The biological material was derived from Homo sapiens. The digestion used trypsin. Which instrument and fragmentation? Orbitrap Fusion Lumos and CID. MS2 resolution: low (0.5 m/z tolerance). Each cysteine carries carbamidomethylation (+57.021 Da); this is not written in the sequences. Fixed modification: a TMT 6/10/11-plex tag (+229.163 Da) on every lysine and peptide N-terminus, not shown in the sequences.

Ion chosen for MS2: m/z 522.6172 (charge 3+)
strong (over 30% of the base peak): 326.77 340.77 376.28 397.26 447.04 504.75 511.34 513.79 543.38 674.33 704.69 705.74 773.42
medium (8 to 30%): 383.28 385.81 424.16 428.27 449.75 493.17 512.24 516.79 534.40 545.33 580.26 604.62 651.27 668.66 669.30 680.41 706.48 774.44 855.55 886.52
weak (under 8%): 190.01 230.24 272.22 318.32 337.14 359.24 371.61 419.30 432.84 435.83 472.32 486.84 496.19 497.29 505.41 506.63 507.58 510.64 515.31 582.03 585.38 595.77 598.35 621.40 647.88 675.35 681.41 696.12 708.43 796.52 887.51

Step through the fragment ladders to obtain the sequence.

With a charge of 3+, the precursor at m/z 522.6172 amounts to 1564.830 Da as a neutral molecule.

From the C-terminus, the y series, with water plus one proton (19.018) as its origin:
y2 272.22: +253.20 = perhaps P + R (order unknown)
y3 359.24: +87.02 = S
y4 545.33: +186.09 = W
y5 674.33: +129.00 = E
y6 773.42: +99.09 = V
y7 886.52: +113.10 = L/I
From the last y ion to the whole peptide (MH+): 679.32 = a gap, left open

Starting from a proton (1.007), the b series reads from the N-terminus:
b2 472.32: +471.31 = perhaps E + L/I, or N + Q, after taking off the terminal +229.16 (order unknown)
b3 543.38: +71.06 = A
b4 680.41: +137.03 = H

These singly charged ions give only part of the sequence: [471.31]AHLVEWS[253.20]. L stands for leucine or isoleucine, which have the same mass.

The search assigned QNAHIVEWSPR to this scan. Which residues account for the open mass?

The gap of 471.31 is (tmt)-QN, calculated 471.264.
The gap of 253.20 is PR, calculated 253.154.
Total: 1564.831 Da calculated, 1564.830 Da from the precursor.

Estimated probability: 99%
Ion assignments:
272.22	y2
340.77	b4^2+
359.24	y3
397.26	b5^2+
447.04	b6^2+
472.32	b2
511.34	b7^2+
515.31	a3
516.79	parent-H2O^3+
543.38	b3
545.33	y4
604.62	b8^2+ or y10^2+
647.88	b9^2+
674.33	y5
675.35	y5 13C
680.41	b4
681.41	b4 13C
773.42	y6
774.44	y6 13C
886.52	y7
887.51	y7 13C